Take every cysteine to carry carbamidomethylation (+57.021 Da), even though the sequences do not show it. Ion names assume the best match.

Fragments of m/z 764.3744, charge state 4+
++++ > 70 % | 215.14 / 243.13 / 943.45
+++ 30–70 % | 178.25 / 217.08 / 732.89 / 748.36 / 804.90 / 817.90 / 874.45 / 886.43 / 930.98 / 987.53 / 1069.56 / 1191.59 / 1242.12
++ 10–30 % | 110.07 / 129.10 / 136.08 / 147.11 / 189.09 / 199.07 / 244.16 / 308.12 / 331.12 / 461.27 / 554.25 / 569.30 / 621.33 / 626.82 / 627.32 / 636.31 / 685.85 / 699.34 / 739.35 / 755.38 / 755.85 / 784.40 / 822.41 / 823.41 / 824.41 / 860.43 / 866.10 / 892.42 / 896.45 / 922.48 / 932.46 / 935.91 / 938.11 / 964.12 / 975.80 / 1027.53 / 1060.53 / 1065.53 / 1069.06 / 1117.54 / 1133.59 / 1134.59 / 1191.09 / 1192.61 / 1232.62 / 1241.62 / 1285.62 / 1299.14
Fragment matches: y(1) = 147.11, y(5) = 461.27, y(7) = 784.40, y(9) = 1027.53, y(14)++ = 817.90, y(15)++ = 874.45, y(16)++ = 930.98, y(17)++ = 987.53, y(18)++ = 1069.06, y(19)++ = 1133.59, y(20)++ = 1191.09, y(21)++ = 1241.62, y(22)+++ = 866.10, y(24)+++ = 938.11, b(2) = 243.13, y(1)-H2O = 129.10, y(16)-NH3++ = 922.48, y(18)-NH3++ = 1060.53, y(21)-H2O++ = 1232.62, a(2) = 215.14, int. ES-CO = 189.09, int. ES-H2O = 199.07, int. ES = 217.08, int. SEN = 331.12, imm(H) = 110.07, imm(Y) = 136.08, y(18)++ 13C = 1069.56, y(20)++ 13C = 1191.59, y(21)++ 13C = 1242.12
Call: IESENTDEYIILHNIQDKDWHSGVAK [0.99]
Theoretical neutral mass: 3053.4730 Da
Share of listed intensity explained: 56%
Bond coverage: 14 of 25
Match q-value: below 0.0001
Species: Prevotella intermedia

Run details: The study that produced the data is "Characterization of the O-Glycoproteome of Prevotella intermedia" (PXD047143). Material from Prevotella intermedia ATCC 25611 = DSM 20706 was analysed. The sample: strain: ATCC 25611. Proteolysis was carried out with trypsin. Recorded on Orbitrap Fusion Lumos.